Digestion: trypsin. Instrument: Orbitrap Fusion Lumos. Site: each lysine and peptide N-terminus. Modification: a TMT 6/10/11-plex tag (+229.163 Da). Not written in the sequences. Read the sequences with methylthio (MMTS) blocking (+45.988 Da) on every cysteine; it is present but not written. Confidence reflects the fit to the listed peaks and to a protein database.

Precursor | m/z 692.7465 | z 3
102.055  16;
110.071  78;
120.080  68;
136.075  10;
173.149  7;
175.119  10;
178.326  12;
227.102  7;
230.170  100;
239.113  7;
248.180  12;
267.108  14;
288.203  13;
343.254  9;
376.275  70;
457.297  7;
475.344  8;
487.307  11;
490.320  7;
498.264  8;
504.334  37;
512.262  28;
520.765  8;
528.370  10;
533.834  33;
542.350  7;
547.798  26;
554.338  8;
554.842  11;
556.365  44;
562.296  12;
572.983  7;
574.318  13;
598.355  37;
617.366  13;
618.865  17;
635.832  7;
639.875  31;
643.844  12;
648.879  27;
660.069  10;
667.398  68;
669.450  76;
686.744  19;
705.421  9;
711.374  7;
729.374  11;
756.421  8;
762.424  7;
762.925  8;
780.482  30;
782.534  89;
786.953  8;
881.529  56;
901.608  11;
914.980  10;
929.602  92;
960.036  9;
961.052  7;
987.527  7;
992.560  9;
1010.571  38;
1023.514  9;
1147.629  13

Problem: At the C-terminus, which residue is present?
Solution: It is lysine (K).

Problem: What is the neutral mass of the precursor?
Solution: That works out to 2075.218 Da: (m/z − 1.00728) × 3.

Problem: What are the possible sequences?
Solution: IGGVILFHETLYQK (confidence 99%)

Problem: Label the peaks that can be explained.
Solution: imm. E at 102.055; imm. H at 110.071; imm. F at 120.080; imm. Y at 136.075; intact tag at 230.170; int. HE-CO at 239.113; int. HE at 267.108; b1 at 343.254; y1 at 376.275; b3 at 457.297; y2-NH3 at 487.307; y2 at 504.334; a4 at 528.370; b8++ at 533.834; b4 at 556.365; y7++ at 574.318; b9++ at 598.355; b10-H2O++ at 639.875; b10++ at 648.879; y3 at 667.398; b5 at 669.450; prec-H2O+++ at 686.744; b11++ at 705.421; y4 at 780.482; b6 at 782.534; b12++ at 786.953; y5 at 881.529; a7 at 901.608; b7 at 929.602; y6-H2O at 992.560; y6 at 1010.571; y7 at 1147.629

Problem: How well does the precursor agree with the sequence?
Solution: The deviation from the calculated m/z of 692.7468 is -0.4 ppm.

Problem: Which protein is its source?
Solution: Fructose-bisphosphate aldolase A (Aldoa, P05064), residues 74 to 87 (other genes whose proteins hold it: 2).

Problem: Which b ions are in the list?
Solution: b1, b3, b4, b5, b6, b7, b8, b9, b10, b11 and b12.

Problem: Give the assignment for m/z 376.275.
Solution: m/z 376.275 = y1; the last residue (K), charge 1+.